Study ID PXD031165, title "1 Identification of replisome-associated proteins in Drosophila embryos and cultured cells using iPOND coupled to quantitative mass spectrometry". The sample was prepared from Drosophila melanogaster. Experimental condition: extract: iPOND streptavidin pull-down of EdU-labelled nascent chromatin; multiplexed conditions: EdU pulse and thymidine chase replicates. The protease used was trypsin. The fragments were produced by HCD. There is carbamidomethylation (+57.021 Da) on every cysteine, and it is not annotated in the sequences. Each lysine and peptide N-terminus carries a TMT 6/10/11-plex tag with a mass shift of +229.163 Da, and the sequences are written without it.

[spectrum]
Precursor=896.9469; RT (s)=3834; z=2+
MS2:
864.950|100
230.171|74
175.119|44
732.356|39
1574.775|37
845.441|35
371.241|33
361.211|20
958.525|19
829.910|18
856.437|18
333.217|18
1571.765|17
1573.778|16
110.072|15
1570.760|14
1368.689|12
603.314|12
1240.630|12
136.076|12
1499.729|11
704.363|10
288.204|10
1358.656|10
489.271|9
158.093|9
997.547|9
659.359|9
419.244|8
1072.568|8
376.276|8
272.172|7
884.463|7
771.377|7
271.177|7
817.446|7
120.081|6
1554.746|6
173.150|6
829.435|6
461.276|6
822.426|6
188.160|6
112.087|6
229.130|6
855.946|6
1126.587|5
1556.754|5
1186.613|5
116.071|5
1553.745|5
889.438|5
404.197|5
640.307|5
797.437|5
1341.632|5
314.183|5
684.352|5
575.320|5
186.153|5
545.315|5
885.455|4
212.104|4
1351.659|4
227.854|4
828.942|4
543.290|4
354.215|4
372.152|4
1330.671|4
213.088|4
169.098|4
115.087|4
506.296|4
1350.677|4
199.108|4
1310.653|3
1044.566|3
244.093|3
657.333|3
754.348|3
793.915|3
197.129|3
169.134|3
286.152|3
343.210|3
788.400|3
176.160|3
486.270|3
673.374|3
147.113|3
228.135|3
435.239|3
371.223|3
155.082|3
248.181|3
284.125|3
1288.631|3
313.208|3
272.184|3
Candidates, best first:
  MQNELLNNGDM(ox)LR | high
PTMs: oxidation on M11
Formula: C70[13C]4H126N21[15N]O25S2
Precursor error: -1.0 ppm
Share of listed intensity explained: 58%
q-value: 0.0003
Taxon: Drosophila melanogaster
Precursor neutral mass: 1791.879 Da
Order taken from the database: G9-D10
Ion assignments:
m/z 112.087: immonium R-NH3
m/z 158.093: y1-NH3
m/z 175.119: y1
m/z 230.171: cleaved tag
m/z 271.177: y2-NH3
m/z 288.204: y2
m/z 333.217: a1
m/z 361.211: b1
m/z 371.241: y3-CH4SO
m/z 372.152: int QNE
m/z 435.239: y3
m/z 461.276: a2
m/z 486.270: y4-CH4SO
m/z 489.271: b2
m/z 543.290: y5-CH4SO
m/z 575.320: a3
m/z 603.314: b3
m/z 657.333: y6-CH4SO
m/z 704.363: a4
m/z 732.356: b4
m/z 771.377: y7-CH4SO
m/z 817.446: a5
m/z 845.441: b5
m/z 864.950: precursor-CH4SO 2+
m/z 884.463: y8-CH4SO
m/z 958.525: b6
m/z 997.547: y9-CH4SO
m/z 1072.568: b7
m/z 1126.587: y10-CH4SO
m/z 1186.613: b8
m/z 1240.630: y11-CH4SO
m/z 1330.671: a10
m/z 1341.632: b10-NH3
m/z 1358.656: b10
m/z 1368.689: y12-CH4SO